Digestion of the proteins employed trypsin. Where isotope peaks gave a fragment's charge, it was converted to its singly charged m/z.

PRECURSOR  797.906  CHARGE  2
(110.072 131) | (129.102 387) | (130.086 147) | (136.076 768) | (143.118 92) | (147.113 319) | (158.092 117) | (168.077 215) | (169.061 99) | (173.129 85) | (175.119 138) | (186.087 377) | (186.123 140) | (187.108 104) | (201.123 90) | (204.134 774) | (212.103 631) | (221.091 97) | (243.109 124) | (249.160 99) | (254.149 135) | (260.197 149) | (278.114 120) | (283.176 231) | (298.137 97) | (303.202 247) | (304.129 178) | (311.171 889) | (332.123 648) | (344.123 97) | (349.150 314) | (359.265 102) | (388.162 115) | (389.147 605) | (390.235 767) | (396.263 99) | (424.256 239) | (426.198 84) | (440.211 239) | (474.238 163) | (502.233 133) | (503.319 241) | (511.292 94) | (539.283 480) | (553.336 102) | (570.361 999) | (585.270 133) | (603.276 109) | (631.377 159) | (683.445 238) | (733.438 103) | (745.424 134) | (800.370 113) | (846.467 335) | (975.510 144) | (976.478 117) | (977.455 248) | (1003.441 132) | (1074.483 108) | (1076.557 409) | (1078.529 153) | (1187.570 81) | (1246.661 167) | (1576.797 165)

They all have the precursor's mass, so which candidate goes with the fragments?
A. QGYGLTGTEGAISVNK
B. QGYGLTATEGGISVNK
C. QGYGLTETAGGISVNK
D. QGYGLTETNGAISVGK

Best fit: D
In terms of matched b and y ions, the counts are 7 for A, 6 for B, 8 for C and 13 for D.

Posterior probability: 99%
Annotation: y2 = 204.134, imm(Y) = 136.076, y4 = 390.235, b3-17 = 332.123, b4-17 = 389.147, y11 = 1076.557, y1-18 = 129.102, b2 = 186.087, y9 = 846.467, y1 = 147.113, b3 = 349.150, y3 = 303.202, y5 = 503.319, b2-18 = 168.077, y13 = 1246.661, y7 = 631.377, y1-17 = 130.086, y10 = 975.510, y2-18 = 186.123, y8 = 745.424, b5-17 = 502.233, b10-18 = 1003.441, NGA internal = 243.109, GYG internal = 278.114, a2 = 158.092, b4-18 = 388.162, b6-17 = 603.276, b11-18 = 1074.483, y2-17 = 187.108, b2-17 = 169.061, GY internal = 221.091, IS internal = 201.123, IS-28 internal = 173.129, b12-18 = 1187.570